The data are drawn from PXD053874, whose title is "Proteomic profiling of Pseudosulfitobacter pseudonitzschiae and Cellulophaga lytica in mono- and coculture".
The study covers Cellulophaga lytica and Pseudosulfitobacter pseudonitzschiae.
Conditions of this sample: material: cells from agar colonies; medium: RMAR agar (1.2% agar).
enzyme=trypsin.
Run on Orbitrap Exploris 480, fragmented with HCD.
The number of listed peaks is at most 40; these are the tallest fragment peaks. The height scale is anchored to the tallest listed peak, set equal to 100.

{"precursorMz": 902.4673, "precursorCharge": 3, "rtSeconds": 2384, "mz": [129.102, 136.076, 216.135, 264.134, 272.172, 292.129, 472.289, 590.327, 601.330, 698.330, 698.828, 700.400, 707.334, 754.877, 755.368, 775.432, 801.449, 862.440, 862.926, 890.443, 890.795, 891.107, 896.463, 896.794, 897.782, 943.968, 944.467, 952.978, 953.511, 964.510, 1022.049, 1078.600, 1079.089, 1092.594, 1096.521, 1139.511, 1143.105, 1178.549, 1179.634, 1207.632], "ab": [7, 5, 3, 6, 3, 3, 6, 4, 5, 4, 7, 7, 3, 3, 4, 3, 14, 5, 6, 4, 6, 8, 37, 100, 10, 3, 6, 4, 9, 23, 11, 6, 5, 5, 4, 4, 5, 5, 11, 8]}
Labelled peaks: 272.172 y2+ +PR, 472.289 y4+ +SL, 601.330 y5+ +E, 700.400 y6+ +V, 801.449 y7+ +T, 964.510 y8+ +Y, 1092.594 y9+ +K, 1179.634 y10+ +S, 590.327 y10++, 775.432 y13++ +KEI, 953.511 y16++ +NLE, 1022.049 y17++ +H, 1078.600 y18++ +L, 1143.105 y19++ +E, 1207.632 y20++ +E, 292.129 b2+ +QY, 707.334 b11++, 952.978 b15++, 1139.511 b9-NH3+, 698.330 b11-H2O++, 698.828 b11-NH3++, 754.877 b12-H2O++, 755.368 b12-NH3++, 862.440 b14-H2O++, 862.926 b14-NH3++, 943.968 b15-H2O++, 944.467 b15-NH3++, 264.134 a2+, 896.463 precursor-H2O+++, 896.794 precursor-NH3+++, 216.135 internal SK, 136.076 imm(Y)
Rank 1: QYEELHNLEKEISKYTVESLPR
Conf.: near certain
Alternatives: none found
Chemical formula: C120H189N31O40; Precursor mass error: +3.4 ppm; From protein: Carbamoyl-phosphate synthase, large subunit (Celly_0164, F0RGH4); Protein positions: 464-485; Protein's organism: Cellulophaga lytica